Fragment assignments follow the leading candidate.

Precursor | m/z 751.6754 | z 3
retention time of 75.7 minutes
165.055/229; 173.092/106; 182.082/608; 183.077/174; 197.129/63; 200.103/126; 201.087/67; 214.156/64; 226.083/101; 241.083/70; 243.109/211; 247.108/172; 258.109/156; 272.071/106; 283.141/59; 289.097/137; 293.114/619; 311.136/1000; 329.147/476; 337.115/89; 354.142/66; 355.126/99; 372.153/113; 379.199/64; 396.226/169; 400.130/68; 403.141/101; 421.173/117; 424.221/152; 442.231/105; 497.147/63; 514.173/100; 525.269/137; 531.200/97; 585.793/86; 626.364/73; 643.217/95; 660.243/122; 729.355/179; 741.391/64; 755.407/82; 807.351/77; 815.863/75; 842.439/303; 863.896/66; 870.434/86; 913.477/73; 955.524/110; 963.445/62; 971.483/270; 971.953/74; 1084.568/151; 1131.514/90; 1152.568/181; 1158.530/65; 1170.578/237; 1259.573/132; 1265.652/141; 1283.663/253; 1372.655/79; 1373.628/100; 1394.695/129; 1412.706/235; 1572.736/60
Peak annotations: a2 173.092 | y1 182.082 | b2-H2O 183.077 | int. AQ 200.103 | b2 201.087 | int. QN 243.109 | int. QE 258.109 | int. C[Carbamidomethyl]Q 289.097 | y2-H2O 293.114 | b3-H2O 311.136 | b3 329.147 | int. NQE-H2O 354.142 | int. NQE 372.153 | int. C[Carbamidomethyl]QN 403.141 | y3-H2O 421.173 | b4-H2O 424.221 | b4 442.231 | b5-H2O 525.269 | int. C[Carbamidomethyl]QNQ 531.200 | b10++ 585.793 | b8 913.477 | b16-NH3++ 963.445 | b16++ 971.953 | b10-H2O 1152.568 | b10 1170.578 | b11-H2O 1265.652 | b11 1283.663 | b12-H2O 1394.695 | b12 1412.706 | b13 1572.736
Candidates, best first:
- EAQITDVRQEIEC[Carbamidomethyl]QNQEY: firm
Chemical formula: C92H145N27O37S; Theoretical neutral mass: 2252.0015 Da; Precursor error: +1.3 ppm; Backbone bonds with an ion: 10 of 17; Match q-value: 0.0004; Taxon: Homo sapiens; Precursor neutral mass: 2252.004 Da; Residues the ladder does not order: E1-A2, T5-R8, Q9-E10, Q14-Q16

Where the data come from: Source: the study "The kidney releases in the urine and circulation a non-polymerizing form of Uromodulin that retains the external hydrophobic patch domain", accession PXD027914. The sample was obtained from Homo sapiens. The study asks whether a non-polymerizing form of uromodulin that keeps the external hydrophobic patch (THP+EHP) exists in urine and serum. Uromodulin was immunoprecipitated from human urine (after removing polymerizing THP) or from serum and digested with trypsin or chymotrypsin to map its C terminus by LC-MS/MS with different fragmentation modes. Sample conditions: method: Orbitrap Fusion Lumos, chymotrypsin digest, EThcD. Protein digestion was performed with chymotrypsin. Fragmented by HCD.